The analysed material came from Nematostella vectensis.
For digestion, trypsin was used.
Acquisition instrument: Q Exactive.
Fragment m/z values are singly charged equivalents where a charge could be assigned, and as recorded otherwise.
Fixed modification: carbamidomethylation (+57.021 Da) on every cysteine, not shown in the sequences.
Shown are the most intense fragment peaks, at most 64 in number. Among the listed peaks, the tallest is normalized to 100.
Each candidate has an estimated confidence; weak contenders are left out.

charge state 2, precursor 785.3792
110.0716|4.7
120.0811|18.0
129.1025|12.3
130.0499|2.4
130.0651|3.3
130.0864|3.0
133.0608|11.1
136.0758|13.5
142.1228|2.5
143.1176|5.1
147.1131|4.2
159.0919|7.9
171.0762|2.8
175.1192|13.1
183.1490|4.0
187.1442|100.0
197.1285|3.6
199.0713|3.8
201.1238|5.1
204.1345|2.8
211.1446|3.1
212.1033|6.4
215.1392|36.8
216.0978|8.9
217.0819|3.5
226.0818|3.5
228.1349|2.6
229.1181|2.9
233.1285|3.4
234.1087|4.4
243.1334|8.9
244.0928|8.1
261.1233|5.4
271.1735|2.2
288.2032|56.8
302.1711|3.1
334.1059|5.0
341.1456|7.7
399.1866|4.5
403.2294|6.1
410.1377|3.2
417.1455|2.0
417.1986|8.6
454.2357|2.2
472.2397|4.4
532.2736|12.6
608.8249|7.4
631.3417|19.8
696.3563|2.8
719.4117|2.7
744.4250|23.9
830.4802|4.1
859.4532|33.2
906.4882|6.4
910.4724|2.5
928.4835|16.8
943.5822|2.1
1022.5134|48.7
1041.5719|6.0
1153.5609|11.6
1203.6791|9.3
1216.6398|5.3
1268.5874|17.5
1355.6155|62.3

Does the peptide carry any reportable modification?
Negative.

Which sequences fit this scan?
TLSDMYDIVEDIR
How sure: 0.99

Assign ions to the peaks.
y1: 175.1192
y2: 288.2032
y3: 403.2294
y4: 532.2736
y5: 631.3417
y6: 744.4250
y7: 859.4532
y8: 1022.5134
y9: 1153.5609
y10: 1268.5874
y11: 1355.6155
b2: 215.1392
b3: 302.1711
b4: 417.1986
y2-NH3: 271.1735
b2-H2O: 197.1285
b4-H2O: 399.1866
a2: 187.1442
int. LS: 201.1238
int. DI: 229.1181
int. SDM: 334.1059
int. DMY: 410.1377
imm Y: 136.0758

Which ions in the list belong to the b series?
b2, b3 and b4.